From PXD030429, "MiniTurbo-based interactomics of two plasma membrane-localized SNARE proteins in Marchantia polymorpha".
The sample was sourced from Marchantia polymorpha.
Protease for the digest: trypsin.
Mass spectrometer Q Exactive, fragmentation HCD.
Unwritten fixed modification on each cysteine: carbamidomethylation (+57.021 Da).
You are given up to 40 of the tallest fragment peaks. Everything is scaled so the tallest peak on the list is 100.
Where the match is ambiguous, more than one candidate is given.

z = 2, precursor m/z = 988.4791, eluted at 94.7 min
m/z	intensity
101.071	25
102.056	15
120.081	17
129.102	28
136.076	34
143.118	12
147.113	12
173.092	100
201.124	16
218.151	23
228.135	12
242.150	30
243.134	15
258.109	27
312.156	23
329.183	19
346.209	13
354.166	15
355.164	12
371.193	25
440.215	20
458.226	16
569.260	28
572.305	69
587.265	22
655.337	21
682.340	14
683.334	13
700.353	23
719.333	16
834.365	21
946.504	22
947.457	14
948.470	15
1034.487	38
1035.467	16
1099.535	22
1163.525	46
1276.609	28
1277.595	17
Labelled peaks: y1 at 147.113; y2 at 218.151; y3 at 346.209; y5 at 572.305; y6 at 719.333; y7 at 834.365; y8 at 947.457; y9 at 1034.487; y10 at 1163.525; y11 at 1276.609; b4 at 458.226; b5 at 587.265; b6 at 700.353; y1-18 at 129.102; y2-17 at 201.124; y3-17 at 329.183; y10-64 at 1099.535; b3-18 at 312.156; b4-18 at 440.215; b5-18 at 569.260; b6-18 at 682.340; b6-17 at 683.334; a1 at 102.056; LQ internal at 242.150; EL internal at 243.134; QE internal at 258.109; PEQ internal at 355.164; LQE internal at 371.193; imm. Q at 101.071
Peptide matches: {"ESLQELIESLDM(ox)PEQAK": "confident"}
Formula: C83H138N20O33S
Calculated monoisotopic mass: 1974.9456 Da
Precursor mass error: -1.0 ppm
Matched intensity: 70%
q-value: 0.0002
Source protein: Adenylosuccinate lyase (AXG93_2752s1670, A0A176VV32)
Neutral mass: 1974.944 Da
Order not fixed by the main ion series: E1-Q4, P13-E14